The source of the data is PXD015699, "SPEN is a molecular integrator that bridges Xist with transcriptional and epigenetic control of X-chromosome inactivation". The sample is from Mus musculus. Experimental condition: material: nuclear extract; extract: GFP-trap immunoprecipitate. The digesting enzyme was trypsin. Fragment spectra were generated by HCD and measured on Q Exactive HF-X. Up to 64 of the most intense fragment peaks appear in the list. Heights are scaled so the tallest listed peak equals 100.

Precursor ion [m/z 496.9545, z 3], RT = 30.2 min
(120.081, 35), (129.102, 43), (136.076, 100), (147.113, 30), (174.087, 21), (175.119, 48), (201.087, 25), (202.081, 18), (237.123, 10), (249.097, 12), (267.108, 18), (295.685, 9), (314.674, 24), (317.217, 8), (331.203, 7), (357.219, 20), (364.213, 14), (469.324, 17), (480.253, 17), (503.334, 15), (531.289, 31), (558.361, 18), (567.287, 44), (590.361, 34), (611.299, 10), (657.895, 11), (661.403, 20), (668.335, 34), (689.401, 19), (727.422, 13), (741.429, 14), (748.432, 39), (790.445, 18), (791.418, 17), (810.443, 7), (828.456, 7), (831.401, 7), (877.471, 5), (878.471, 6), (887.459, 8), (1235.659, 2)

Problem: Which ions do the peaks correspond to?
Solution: 175.119 (y1), 748.432 (y7), 590.361 (y5), 531.289 (b5), 314.674 (b6^2), 661.403 (y6), 503.334 (y4), 741.429 (b7), 657.895 (y12^2), 295.685 (y5^2), 331.203 (y6^2), 828.456 (b8), 810.443 (b8-H2O)

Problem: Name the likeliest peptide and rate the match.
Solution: {"SSSRLPLSASSLKR": 0.99}
Likely also present: NSTMIQAVK (2+), giving 147.113 (y1), 202.081 (b2), 317.217 (y3), 558.361 (y5), 689.401 (y6), 790.445 (y7)